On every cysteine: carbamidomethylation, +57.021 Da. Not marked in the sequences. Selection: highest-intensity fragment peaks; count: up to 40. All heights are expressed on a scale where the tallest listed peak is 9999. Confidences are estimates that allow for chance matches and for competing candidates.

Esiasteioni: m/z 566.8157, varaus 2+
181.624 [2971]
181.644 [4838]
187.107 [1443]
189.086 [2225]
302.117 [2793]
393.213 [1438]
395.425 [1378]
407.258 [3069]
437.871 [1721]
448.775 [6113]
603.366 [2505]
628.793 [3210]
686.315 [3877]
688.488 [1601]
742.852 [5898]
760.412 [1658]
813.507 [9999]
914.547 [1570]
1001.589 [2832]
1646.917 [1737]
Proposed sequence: MSTPIEITIK [good]
Modifications: none
Calculated mass: 1131.6209 Da
Protein's organism: Saccharomyces cerevisiae
Residues whose order the peaks leave open: P4-I5, E6-K10
Fragment ions: y5 at 603.366; y7 at 813.507; y7 2+ at 407.258; y8 at 914.547; y9 at 1001.589; y8-H2O 2+ at 448.775; b3-H2O at 302.117; ST internal at 189.086

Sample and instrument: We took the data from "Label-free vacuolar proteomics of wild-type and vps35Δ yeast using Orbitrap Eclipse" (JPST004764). Sample organism: Saccharomyces cerevisiae. Sample conditions: strain: BY4741; material: isolated vacuoles; genotype: vps35 deletion; time: stationary phase. Proteins were subjected to digestion with trypsin. Fragmentation was carried out by HCD, with Orbitrap Eclipse as the instrument.